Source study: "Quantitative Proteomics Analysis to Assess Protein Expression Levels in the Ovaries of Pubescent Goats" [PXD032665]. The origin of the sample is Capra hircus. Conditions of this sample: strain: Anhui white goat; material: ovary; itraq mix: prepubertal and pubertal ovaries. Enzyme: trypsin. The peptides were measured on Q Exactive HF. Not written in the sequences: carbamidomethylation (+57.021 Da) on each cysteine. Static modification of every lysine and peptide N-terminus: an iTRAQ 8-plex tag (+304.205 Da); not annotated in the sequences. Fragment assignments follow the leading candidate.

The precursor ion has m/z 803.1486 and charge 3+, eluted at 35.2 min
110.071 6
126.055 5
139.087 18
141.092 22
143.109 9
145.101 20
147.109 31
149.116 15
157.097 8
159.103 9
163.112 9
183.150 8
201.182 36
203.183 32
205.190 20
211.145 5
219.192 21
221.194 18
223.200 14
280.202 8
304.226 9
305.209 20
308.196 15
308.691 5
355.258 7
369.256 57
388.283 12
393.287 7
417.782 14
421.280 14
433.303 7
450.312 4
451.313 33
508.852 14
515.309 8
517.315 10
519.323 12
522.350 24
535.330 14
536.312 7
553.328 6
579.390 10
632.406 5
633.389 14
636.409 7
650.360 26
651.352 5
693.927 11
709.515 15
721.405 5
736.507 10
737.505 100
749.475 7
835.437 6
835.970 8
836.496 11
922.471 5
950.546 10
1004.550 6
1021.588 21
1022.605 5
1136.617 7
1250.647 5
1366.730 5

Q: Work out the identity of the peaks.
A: 737.505 = b1, 369.256 = b1++, 451.313 = y1, 522.350 = y2, 1021.588 = y7, 305.209 = whole tag, 308.196 = int(PPL), 709.515 = a1, 417.782 = b2++, 693.927 = b7++, 579.390 = b5++, 950.546 = y6, 835.970 = y13++, 749.475 = y4, 1136.617 = y8, 433.303 = y1-H2O, 636.409 = b6++, 1004.550 = y7-NH3, 1250.647 = y9

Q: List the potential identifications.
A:
1) KPPLLNN(deam)ANSVQAK (firm, 98%)

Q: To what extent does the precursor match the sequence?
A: Computed m/z 803.1527, giving -5.1 ppm error.